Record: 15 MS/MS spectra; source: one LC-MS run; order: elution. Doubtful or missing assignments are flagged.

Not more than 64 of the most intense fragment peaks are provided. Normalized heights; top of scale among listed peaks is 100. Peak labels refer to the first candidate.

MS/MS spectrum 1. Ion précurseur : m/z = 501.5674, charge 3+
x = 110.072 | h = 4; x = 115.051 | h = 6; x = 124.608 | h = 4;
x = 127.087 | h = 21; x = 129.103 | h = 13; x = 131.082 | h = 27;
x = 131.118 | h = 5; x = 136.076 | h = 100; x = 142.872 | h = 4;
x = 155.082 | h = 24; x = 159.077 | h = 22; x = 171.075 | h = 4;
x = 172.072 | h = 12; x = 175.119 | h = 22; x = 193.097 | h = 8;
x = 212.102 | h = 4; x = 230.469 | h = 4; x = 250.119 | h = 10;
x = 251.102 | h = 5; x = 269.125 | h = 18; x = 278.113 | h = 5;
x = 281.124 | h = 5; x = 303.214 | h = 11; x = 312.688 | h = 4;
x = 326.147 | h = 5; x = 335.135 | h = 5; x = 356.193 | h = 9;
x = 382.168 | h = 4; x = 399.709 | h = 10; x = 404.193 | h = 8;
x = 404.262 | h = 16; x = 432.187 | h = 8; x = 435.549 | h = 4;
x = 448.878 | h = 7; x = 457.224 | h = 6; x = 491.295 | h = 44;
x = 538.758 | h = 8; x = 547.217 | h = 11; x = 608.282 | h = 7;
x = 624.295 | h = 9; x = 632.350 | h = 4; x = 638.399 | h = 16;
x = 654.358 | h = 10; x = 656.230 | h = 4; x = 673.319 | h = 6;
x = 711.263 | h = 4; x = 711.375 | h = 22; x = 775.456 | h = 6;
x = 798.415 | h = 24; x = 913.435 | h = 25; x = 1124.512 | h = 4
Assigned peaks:
imm Y 136.076
y4+ 491.295
a2+ 131.082
y8+ 913.435
internal-GP 155.082
y7+ 798.415
y6+ 711.375
y1+ 175.119
b2+ 159.077
internal-GP-CO 127.087
internal-PGN 269.125
y3+ 404.262
internal-GN 172.072
internal-PGNYN(+0.98) 547.217
y2+ 303.214
internal-NY-CO 250.119
y5+ 654.358
y7++ 399.709
y6++ 356.193
internal-PGNY 432.187
y9++ 538.758
y12+++ 448.878
y8++ 457.224
internal-GPGN 326.147
internal-NY 278.113
internal-GNY 335.135
internal-YS 251.102
internal-GPG 212.102
Candidate: TGPGNYN(+0.98)SGYSTKR
Assignment confidence: 0.99
Mods: deamidation on N7
Formula: C63H95N19O24
Intensity explained: 78%
Bonds covered: 10 of 13

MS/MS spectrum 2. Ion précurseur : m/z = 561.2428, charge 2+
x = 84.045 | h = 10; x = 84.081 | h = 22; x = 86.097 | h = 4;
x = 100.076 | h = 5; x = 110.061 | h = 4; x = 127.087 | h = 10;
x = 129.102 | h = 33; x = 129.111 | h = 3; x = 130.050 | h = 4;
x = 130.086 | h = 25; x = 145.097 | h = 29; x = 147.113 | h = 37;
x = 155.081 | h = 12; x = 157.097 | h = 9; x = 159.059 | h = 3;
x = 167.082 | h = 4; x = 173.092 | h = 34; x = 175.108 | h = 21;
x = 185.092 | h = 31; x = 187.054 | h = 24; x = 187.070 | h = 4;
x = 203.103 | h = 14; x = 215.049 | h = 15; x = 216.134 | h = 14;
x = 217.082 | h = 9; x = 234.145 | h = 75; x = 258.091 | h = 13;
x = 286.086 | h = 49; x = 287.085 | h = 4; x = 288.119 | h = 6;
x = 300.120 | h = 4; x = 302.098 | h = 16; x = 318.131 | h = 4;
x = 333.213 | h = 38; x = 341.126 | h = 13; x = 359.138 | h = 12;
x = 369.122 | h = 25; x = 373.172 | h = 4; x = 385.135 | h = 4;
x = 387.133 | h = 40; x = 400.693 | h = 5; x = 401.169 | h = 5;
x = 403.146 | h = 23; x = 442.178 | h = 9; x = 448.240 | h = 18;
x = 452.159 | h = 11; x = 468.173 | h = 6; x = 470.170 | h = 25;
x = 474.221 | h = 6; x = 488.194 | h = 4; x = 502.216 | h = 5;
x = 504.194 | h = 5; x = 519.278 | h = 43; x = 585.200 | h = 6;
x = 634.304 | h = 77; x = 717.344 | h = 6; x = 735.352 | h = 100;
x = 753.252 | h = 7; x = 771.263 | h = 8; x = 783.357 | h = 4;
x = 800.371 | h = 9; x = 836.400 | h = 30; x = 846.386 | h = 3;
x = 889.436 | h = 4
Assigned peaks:
y7+ 735.352
y6+ 634.304
y2+ 234.145
b3+ 286.086
y5+ 519.278
b4+ 387.133
y3+ 333.213
y1+ 147.113
internal-AT 173.092
y1-H2O+ 129.102
internal-TT-H2O 185.092
y8+ 836.400
internal-AT-CO 145.097
b5-H2O+ 470.170
y1-NH3+ 130.086
b4-H2O+ 369.122
a2+ 187.054
internal-TDAD 403.146
imm K-NH3 84.081
internal-TT-CO 175.108
y4+ 448.240
internal-DAD 302.098
b2+ 215.049
y2-H2O+ 216.134
internal-TT 203.103
a3+ 258.091
internal-AT-H2O 155.081
a4+ 359.138
internal-TD 217.082
b8-H2O+ 771.263
internal-TDA 288.119
b6-H2O+ 585.200
y7-H2O+ 717.344
internal-DADV 401.169
internal-ADVS 373.172
internal-TTD-H2O 300.120
internal-DA 187.070
internal-TTD 318.131
Candidate: C(+39.99)AATTDADVSK
Assignment confidence: 0.75
Next best: anything else (0.25)

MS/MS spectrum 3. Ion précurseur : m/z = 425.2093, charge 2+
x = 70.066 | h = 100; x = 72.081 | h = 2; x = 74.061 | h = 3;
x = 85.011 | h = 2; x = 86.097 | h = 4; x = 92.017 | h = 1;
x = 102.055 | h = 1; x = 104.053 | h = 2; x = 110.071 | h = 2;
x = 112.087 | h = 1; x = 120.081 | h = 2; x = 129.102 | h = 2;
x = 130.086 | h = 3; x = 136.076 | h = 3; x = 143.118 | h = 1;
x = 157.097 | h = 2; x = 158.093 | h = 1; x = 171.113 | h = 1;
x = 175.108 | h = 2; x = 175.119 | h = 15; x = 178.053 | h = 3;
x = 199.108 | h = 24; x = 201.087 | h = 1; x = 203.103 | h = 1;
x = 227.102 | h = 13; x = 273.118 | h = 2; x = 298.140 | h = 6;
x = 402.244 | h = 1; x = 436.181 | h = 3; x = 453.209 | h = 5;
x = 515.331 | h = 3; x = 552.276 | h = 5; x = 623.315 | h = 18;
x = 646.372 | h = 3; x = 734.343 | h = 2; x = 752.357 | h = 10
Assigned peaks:
imm P 70.066
a2+ 199.108
y5+ 623.315
y1+ 175.119
b2+ 227.102
y6+ 752.357
b3+ 298.140
y4+ 552.276
y3+ 453.209
imm Y 136.076
y3-NH3+ 436.181
imm V 72.081
y2-NH3+ 273.118
y6-H2O+ 734.343
imm R-NH3 112.087
internal-EA 201.087
imm E 102.055
internal-AV-CO 143.118
internal-AV 171.113
y1-NH3+ 158.093
Candidate: PEAVYDR
Assignment confidence: 0.99
Mods: none
Formula: C37H56N10O13
Intensity explained: 86%
Bonds covered: 5 of 6

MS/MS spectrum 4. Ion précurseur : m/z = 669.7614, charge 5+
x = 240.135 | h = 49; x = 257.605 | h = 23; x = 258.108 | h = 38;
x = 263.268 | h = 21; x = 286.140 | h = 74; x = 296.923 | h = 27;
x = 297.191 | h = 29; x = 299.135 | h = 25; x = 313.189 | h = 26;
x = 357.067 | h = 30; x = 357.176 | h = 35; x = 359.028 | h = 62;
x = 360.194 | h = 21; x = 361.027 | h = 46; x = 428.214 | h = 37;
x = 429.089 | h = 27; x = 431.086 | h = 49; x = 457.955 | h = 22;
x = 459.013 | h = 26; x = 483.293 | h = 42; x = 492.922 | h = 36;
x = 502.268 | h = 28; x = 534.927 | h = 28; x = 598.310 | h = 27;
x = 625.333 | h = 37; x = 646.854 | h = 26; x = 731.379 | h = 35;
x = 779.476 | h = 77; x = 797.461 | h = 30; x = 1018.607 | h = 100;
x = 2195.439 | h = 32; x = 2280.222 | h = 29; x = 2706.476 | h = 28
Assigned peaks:
y11+ 1018.607
y8+ 779.476
b3+ 286.140
internal-AAP 240.135
y5+ 483.293
internal-AAD 258.108
b5+ 428.214
b4+ 357.176
y3-H2O+ 297.191
internal-VAAA 313.189
Candidate: DVAAAVASGTAGSAADAAAPAKTAVSAAPAAPAKPAPAK picked at isotope +2
Assignment confidence: 0.60
Next best: anything else (0.40)

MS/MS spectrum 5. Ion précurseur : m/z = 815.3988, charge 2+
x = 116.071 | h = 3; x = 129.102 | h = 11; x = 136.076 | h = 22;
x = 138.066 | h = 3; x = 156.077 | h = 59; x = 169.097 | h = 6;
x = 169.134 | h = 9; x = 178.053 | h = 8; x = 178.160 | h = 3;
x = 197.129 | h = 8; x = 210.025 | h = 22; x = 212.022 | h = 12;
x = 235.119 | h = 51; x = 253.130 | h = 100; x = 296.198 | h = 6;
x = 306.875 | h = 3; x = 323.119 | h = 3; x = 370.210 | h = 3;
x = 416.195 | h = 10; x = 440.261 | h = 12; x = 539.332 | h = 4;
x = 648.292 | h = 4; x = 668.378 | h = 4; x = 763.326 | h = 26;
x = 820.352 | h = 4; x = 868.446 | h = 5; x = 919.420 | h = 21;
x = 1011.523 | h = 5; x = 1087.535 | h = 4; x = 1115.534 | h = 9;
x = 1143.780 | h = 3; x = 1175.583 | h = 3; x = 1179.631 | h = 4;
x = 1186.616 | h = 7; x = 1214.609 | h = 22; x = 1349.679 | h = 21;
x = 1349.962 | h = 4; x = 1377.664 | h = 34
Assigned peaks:
y2+ 253.130
y1+ 156.077
y2-H2O+ 235.119
b13+ 1377.664
b7+ 763.326
b12+ 1214.609
imm Y 136.076
a13+ 1349.679
b9+ 919.420
y3+ 416.195
b11+ 1115.534
internal-VP-CO 169.134
internal-VP 197.129
a12+ 1186.616
internal-VPV 296.198
b6+ 648.292
b8+ 820.352
a11+ 1087.535
y1-H2O+ 138.066
Candidate: RTMMGAN(+0.98)GVPVVYPH
Assignment confidence: 0.98
Mods: deamidation on N7
Formula: C71H112N20O20S2
Intensity explained: 78%
Bonds covered: 8 of 14

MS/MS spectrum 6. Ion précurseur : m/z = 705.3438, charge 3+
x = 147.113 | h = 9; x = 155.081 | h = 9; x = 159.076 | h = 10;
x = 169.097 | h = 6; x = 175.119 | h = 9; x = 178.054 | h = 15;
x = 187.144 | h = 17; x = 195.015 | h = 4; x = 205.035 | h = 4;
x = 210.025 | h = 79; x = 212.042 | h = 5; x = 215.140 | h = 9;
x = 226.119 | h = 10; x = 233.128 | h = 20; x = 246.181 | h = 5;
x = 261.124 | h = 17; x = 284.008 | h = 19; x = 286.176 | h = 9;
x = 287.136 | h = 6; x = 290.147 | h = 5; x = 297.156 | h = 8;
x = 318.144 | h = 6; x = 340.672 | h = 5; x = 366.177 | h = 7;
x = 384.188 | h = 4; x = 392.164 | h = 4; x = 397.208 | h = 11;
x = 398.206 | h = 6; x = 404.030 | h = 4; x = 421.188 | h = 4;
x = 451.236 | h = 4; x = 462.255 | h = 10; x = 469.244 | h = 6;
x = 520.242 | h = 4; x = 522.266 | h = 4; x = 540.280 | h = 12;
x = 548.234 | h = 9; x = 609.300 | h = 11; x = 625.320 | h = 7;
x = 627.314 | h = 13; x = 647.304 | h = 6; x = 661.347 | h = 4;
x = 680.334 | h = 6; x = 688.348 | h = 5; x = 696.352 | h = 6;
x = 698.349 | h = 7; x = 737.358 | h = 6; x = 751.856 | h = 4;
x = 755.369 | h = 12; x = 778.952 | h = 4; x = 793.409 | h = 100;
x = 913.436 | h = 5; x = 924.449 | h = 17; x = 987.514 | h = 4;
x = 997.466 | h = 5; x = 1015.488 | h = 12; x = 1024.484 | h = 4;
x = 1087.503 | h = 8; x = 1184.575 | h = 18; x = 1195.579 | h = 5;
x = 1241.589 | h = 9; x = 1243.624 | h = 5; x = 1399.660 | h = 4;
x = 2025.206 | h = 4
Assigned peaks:
y7+ 793.409
b8+ 627.314
y7++ 397.208
b8-H2O+ 609.300
b2+ 159.076
internal-APG 226.119
y4+ 462.255
internal-PAYSE 548.234
y1+ 147.113
internal-APGA 297.156
y5+ 625.320
b9+ 698.349
b5-H2O+ 366.177
internal-PGAATA 469.244
internal-PGAAT 398.206
y6+ 696.352
internal-PAYSEV 647.304
internal-GPY 318.144
internal-ASAG 287.136
b9-H2O+ 680.334
y2+ 246.181
b12+ 913.436
b5+ 384.188
Candidate: SAPGAATAASAGPYM(+15.99)PAYSEVK picked at isotope +1
Assignment confidence: 0.60
Next best: SAPGAATAASAGP(+15.99)YMPAYSEVK picked at isotope +1 (0.25)
The peaks do not settle the modification site.

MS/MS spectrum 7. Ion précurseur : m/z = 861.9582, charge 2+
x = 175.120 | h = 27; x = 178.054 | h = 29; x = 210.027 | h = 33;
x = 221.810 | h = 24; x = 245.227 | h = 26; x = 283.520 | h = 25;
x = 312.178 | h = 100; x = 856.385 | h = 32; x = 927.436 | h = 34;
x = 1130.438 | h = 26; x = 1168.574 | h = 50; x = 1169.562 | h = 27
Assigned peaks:
y2+ 312.178
y12+ 1168.574
y9+ 927.436
y8+ 856.385
y1+ 175.120
Candidate: VLQTLGALAATAEGN(+0.98)HR
Assignment confidence: 0.90
Mods: deamidation on N15
Formula: C73H123N23O25
Intensity explained: 56%
Bonds covered: 5 of 16

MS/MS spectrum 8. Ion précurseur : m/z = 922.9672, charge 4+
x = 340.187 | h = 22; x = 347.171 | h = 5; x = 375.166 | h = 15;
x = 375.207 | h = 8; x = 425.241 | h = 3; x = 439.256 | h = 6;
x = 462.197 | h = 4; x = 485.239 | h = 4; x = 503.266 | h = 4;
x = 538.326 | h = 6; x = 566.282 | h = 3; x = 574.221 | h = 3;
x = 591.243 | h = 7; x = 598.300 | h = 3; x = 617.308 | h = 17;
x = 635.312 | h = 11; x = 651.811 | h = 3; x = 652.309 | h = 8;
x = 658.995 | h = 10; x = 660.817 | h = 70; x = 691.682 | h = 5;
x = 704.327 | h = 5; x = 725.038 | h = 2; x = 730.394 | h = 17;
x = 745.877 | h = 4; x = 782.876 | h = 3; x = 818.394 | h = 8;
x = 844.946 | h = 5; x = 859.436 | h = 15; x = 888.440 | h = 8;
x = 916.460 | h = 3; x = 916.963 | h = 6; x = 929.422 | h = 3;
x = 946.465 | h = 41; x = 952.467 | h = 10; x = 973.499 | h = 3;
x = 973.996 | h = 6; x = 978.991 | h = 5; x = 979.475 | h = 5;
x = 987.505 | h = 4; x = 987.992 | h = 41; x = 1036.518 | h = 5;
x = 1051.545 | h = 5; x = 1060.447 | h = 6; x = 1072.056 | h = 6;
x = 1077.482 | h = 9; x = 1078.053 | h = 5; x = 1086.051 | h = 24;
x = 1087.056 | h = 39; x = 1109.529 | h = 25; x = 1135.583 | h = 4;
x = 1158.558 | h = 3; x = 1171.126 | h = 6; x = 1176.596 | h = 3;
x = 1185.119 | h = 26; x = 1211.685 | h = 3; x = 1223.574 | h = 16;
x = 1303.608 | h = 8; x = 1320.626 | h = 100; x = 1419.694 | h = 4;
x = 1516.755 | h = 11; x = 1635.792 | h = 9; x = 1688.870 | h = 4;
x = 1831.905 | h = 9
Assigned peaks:
y11+ 1320.626
y11++ 660.817
y8+ 946.465
b19++ 1087.056
b21++ 1185.119
y9+ 1109.529
internal-PEL 340.187
y5+ 617.308
y6+ 730.394
y10+ 1223.574
internal-PNY 375.166
y7+ 859.436
y13+ 1516.755
y11-NH3+ 1303.608
y3+ 375.207
y11-NH3++ 652.309
internal-PNYSE 591.243
b5+ 538.326
internal-VPEL 439.256
b19-H2O++ 1078.053
b18++ 1051.545
internal-PNYSEI 704.327
b17-NH3++ 978.991
b14++ 844.946
internal-PNYS 462.197
y4+ 503.266
y12+ 1419.694
b17++ 987.505
b14+ 1688.870
b20++ 1135.583
internal-EINQ 485.239
b4+ 425.241
b10+ 1211.685
internal-PELPE 566.282
b21-NH3++ 1176.596
y11-H2O++ 651.811
b19+++ 725.038
Candidate: VVPELPEKYRPHQN(+0.98)GIDQAPVPNYSEINQMPK
Assignment confidence: 0.90
Mods: deamidation on N14
Formula: C164H254N44O51S
Intensity explained: 71%
Bonds covered: 17 of 31

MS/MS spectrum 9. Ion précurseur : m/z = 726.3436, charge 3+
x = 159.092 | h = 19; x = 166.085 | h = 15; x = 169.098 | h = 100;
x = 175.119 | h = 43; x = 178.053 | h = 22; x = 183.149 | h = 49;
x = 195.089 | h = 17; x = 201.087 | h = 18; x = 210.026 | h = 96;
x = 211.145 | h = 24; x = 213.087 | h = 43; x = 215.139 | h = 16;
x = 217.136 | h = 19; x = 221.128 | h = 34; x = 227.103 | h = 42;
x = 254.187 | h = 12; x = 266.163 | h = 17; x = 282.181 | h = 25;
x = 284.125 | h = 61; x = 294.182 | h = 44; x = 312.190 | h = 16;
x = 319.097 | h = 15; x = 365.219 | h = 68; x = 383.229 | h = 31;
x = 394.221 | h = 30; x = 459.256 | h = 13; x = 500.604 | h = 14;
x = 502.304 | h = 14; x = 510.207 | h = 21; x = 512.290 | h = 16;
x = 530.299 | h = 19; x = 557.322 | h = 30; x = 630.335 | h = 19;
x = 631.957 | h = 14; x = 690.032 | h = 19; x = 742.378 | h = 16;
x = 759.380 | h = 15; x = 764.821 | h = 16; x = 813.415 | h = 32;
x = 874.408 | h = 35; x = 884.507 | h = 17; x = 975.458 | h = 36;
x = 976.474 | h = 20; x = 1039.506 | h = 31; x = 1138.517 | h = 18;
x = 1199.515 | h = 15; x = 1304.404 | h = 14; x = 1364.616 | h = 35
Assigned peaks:
b2+ 169.098
y3+ 365.219
internal-PDA 284.125
internal-PIT-H2O 294.182
y9+ 975.458
y12+ 1364.616
y8+ 874.408
b8+ 813.415
b10+ 1039.506
b4+ 383.229
internal-AGHK 394.221
b3+ 282.181
y6+ 630.335
b5+ 530.299
y10+ 1138.517
internal-PIT 312.190
b5-H2O+ 512.290
b7+ 742.378
y1+ 166.085
y7+ 759.380
a5+ 502.304
a3+ 254.187
Candidate: APITFPDAPEYTN(+0.98)EAGHKAF
Assignment confidence: 0.98
Mods: deamidation on N13
Formula: C100H141N23O32
Intensity explained: 51%
Bonds covered: 13 of 19

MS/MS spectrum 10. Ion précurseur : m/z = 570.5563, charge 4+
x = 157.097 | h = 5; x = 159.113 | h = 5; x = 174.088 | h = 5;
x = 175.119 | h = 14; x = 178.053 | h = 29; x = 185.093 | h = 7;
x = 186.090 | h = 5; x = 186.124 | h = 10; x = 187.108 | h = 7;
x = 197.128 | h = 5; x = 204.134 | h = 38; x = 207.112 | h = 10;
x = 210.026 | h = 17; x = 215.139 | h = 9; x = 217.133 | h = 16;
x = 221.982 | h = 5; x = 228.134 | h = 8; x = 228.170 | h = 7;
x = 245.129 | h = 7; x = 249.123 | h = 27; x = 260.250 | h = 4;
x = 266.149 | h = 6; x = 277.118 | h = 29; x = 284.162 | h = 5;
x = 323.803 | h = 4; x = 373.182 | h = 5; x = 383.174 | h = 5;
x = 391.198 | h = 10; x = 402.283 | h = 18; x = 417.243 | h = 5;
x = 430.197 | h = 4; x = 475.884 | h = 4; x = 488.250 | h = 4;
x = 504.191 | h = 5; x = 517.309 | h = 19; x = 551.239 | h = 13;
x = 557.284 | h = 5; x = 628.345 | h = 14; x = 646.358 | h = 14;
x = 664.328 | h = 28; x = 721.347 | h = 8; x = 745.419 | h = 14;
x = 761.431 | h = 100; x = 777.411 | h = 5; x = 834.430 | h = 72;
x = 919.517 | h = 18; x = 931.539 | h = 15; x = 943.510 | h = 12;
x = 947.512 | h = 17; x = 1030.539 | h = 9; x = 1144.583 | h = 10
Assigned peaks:
y2+ 204.134
b6-H2O+ 628.345
b6+ 646.358
b7+ 745.419
y8+ 943.510
y2-H2O+ 186.124
y10+ 1144.583
y9+ 1030.539
b2+ 228.170
y2-NH3+ 187.108
y4+ 417.243
Candidate: VKSFPSVFELNSPSRWNVGK picked at isotope +1
Assignment confidence: 0.90
Mods: none
Formula: C105H160N28O29
Intensity explained: 20%
Bonds covered: 8 of 19

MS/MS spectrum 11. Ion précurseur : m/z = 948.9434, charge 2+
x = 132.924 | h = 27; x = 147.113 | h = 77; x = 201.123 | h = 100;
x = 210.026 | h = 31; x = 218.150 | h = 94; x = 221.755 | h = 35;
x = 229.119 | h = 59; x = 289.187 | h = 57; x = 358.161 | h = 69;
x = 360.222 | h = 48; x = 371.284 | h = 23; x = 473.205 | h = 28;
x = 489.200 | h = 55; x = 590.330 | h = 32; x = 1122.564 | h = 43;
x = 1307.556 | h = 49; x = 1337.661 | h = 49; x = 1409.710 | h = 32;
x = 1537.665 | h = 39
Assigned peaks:
a2+ 201.123
y2+ 218.150
y1+ 147.113
b3+ 358.161
b2+ 229.119
y3+ 289.187
b4+ 489.200
y13+ 1337.661
b12+ 1307.556
y4+ 360.222
y11+ 1122.564
b14+ 1537.665
y6+ 590.330
Candidate: DIEMASQPQVADVMAAAK and a sodium ion in place of a proton (+21.982 Da), position not fixed by the fragments
Assignment confidence: 0.90

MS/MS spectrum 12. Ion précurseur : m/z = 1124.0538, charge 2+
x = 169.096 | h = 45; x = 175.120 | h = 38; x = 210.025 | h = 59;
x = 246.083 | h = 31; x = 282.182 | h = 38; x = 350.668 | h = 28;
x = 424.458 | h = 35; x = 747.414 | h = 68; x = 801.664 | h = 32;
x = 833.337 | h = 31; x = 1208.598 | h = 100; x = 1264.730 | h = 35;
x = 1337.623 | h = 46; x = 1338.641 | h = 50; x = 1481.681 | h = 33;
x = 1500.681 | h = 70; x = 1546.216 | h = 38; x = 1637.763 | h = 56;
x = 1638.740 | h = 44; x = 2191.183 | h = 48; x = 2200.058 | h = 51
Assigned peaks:
y9+ 1208.598
y11+ 1500.681
b7+ 747.414
y12+ 1637.763
y10+ 1337.623
b2+ 169.096
y1+ 175.120
b3+ 282.182
Candidate: PAITNLHYEPMWNQTLYR
Assignment confidence: 0.90
Mods: none
Formula: C103H151N27O28S
Intensity explained: 47%
Bonds covered: 7 of 17

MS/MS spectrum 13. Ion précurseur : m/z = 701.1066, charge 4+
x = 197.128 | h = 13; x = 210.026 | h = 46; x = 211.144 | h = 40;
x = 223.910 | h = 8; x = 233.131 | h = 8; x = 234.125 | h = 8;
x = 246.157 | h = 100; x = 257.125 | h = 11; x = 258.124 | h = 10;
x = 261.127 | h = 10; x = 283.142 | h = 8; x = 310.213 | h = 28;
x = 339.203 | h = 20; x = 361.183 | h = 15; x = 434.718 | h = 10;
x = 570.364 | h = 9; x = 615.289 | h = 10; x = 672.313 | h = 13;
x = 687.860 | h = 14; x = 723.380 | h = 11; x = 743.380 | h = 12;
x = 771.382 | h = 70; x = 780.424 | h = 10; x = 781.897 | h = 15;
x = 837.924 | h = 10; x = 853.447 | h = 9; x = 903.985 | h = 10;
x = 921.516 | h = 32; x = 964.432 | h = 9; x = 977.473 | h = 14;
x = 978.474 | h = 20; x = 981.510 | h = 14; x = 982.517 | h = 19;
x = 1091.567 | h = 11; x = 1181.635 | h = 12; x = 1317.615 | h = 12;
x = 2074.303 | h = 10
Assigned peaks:
y2+ 246.157
b7+ 771.382
internal-VPI 310.213
internal-PIQ 339.203
b9+ iso1 982.517
y3+ 361.183
y13++ 781.897
b9+ 981.510
b6+ 672.313
a7+ 743.380
b10-H2O+ 1091.567
b8++ 434.718
b5+ 615.289
Candidate: NTVHYGVPIQQSIDEFVFAHRN(+0.98)AR picked at isotope +2
Assignment confidence: 0.80
Next best: anything else (0.20)

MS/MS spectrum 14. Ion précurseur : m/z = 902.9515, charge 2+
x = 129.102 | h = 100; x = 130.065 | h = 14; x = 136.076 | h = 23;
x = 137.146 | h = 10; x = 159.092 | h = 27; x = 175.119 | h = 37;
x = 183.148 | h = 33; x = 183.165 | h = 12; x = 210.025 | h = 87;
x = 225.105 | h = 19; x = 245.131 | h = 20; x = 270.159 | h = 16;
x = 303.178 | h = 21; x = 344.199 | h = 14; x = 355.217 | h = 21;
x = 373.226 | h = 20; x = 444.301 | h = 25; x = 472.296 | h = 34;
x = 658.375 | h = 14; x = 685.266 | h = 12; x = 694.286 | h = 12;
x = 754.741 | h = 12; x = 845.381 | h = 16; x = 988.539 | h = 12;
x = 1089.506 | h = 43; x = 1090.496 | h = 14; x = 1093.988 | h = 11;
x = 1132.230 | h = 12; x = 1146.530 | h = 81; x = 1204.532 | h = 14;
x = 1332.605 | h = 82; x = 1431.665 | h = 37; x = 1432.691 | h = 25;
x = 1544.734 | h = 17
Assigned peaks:
y10+ 1332.605
y9+ 1146.530
y8+ 1089.506
y11+ 1431.665
y1+ 175.119
b4+ 472.296
imm W 159.092
a4+ 444.301
imm Y 136.076
b3-H2O+ 355.217
y2+ 303.178
internal-ML 245.131
b3+ 373.226
y12+ 1544.734
y6+ 845.381
internal-MLV 344.199
b5+ 658.375
Candidate: KMLVWGPFSYYEQR picked at isotope +1
Assignment confidence: 0.99
Mods: none
Formula: C86H122N20O21S
Intensity explained: 56%
Bonds covered: 8 of 13

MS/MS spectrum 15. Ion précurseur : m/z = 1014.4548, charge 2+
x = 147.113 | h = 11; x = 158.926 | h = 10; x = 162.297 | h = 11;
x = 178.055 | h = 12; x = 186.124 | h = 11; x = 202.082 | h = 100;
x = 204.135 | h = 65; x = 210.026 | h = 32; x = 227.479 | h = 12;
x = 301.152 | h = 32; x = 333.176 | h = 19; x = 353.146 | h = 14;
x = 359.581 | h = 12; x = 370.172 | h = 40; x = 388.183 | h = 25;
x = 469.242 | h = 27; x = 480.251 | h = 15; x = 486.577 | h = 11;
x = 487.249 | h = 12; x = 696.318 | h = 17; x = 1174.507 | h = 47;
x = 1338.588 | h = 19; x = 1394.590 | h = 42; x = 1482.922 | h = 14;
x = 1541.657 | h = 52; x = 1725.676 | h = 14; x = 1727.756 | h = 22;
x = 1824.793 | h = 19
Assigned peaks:
b2+ 202.082
y2+ 204.135
y13+ 1541.657
y10+ 1174.507
y12+ 1394.590
b4-H2O+ 370.172
b3+ 301.152
b5-H2O+ 469.242
b4+ 388.183
y15+ 1727.756
y3+ 333.176
b16+ 1824.793
y6+ 696.318
y4+ 480.251
b5+ 487.249
y1+ 147.113
y2-H2O+ 186.124
Candidate: SNVSVFGYPFPDESFEGK + a sodium ion in place of a proton (+21.982 Da) (site open)
Assignment confidence: 0.90

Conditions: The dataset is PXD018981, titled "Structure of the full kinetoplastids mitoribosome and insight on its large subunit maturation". The study's record names Leishmania tarentolae and Trypanosoma cruzi cruzi. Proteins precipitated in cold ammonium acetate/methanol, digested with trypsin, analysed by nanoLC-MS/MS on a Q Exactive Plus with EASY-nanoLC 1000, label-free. Protease used: trypsin.